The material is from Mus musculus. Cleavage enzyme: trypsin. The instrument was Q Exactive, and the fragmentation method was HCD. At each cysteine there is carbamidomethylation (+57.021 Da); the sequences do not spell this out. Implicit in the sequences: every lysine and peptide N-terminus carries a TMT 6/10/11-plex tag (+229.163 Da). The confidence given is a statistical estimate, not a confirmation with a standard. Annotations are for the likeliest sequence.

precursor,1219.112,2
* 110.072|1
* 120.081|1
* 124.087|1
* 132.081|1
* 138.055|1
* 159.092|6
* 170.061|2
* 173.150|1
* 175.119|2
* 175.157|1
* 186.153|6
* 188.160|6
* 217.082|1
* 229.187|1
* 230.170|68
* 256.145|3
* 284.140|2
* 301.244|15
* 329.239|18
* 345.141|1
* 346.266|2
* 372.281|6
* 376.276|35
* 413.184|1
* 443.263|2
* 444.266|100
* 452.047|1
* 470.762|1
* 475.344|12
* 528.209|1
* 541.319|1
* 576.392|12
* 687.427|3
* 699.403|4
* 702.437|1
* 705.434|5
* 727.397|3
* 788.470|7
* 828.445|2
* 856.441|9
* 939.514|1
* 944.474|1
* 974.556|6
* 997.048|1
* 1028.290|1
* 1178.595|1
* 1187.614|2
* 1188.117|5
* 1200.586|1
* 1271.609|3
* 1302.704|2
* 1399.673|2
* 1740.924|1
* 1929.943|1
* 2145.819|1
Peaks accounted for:
159.092: imm W
217.082: int ES
230.170: tag ion
256.145: int PW-CO
284.140: int PW
301.244: a_1
329.239: b_1
345.141: int SEQ
376.276: y_1
413.184: int PWE
444.266: b_2
475.344: y_2
528.209: int DPWE
541.319: b_3
576.392: y_3
687.427: y_4-H2O
699.403: a_4
705.434: y_4
727.397: b_4
788.470: y_5-CH4SO
828.445: a_5
856.441: b_5
974.556: y_6-CH4SO
1271.609: b_9
1399.673: b_10
Match: VDPWESEQAQWM[Oxidation]ETVK
Certainty: 0.98
Runners-up: none
Mods: oxidation on M12 | Share of listed intensity explained: 85% | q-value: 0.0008 | From protein: Nicotinamide/nicotinic acid mononucleotide adenylyltransferase 3 (Nmnat3, Q99JR6) | Location: 80-95 | Organism: Mus musculus | Precursor neutral mass: 2436.209 Da